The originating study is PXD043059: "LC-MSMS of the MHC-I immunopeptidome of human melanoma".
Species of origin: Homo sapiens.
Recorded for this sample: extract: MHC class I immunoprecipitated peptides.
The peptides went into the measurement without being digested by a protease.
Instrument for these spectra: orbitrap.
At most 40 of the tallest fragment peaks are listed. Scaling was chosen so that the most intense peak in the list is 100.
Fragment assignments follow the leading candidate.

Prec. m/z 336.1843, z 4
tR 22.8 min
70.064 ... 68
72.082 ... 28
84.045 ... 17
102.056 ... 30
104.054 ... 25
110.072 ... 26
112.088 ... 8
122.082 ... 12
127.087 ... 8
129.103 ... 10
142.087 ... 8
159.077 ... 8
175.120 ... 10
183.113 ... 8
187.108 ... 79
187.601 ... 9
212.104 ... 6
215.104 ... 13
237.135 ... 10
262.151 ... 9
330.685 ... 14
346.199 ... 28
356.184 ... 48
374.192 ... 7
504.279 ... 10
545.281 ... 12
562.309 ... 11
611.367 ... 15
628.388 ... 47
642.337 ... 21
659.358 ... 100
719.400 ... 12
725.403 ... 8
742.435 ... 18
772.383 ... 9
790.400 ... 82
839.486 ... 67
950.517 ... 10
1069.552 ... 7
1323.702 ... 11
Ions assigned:
y1 +R 175.12
y2 +S 262.15
y5 +PLR 628.39
y6 +N 742.44
y7 +P 839.49
b2 +HV 237.14
b3 +H 374.19
b3^2 187.60
y5-NH3 611.37
y6-NH3 725.40
y8-H2O 950.52
b3-H2O 356.18
a3 346.20
int PN 212.10
Imm-P 70.06
Imm-V 72.08
Imm-E-H2O 84.05
Imm-E 102.06
Imm-H 110.07
Imm-R-NH3 112.09
Putative peptide: HVHEPNPLRSR
Certainty: very high
Molecular formula: C57H92N22O16 | Monoisotopic mass: 1340.7062 Da | Mass error: +1.4 ppm | Matched intensity: 51% | Bonds covered: 7 of 10 | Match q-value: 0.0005 | Species: Homo sapiens | Measured neutral mass: 1340.708 Da